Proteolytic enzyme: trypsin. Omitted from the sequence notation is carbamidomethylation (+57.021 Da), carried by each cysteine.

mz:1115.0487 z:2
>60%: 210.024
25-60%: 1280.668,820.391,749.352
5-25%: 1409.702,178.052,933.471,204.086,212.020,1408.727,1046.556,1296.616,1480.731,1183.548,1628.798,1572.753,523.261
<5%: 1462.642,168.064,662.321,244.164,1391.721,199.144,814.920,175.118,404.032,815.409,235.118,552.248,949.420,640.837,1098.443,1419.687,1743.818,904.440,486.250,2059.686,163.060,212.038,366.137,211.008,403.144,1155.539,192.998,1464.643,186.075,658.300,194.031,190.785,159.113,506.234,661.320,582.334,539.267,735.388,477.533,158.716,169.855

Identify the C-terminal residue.
R, that is, arginine.

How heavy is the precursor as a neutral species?
The value is 2228.083 Da, the product of (m/z − 1.00728) and 2.

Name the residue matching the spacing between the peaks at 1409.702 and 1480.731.
The residue mass of alanine (A) is 71.037, which matches the gap of 71.029.

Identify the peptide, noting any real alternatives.
VVSEADGYQPHLIAPEQGYR - 0.99

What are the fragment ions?
y11 = 1280.668; y7 = 820.391; y6 = 749.352; b13 = 1409.702; y8 = 933.471; y12 = 1408.727; y9 = 1046.556; b12 = 1296.616; b14 = 1480.731; y14 = 1628.798; y4 = 523.261; b2 = 199.144; y1 = 175.118; int. PH = 235.118; b9 = 949.420; y11^2 = 640.837; y15 = 1743.818; b5 = 486.250; int. SEAD = 403.144; b7 = 658.300; y4-NH3 = 506.234

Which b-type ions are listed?
b2, b5, b7, b9, b12, b13 and b14.

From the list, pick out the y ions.
y1, y4, y6, y7, y8, y9, y11, y12, y14 and y15.

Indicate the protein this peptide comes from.
Phragmoplastin DRP1C (DRP1C, Q8LF21), residues 390 to 409.

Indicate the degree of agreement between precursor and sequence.
The calculated m/z is 1115.0504, so the error is -1.5 ppm.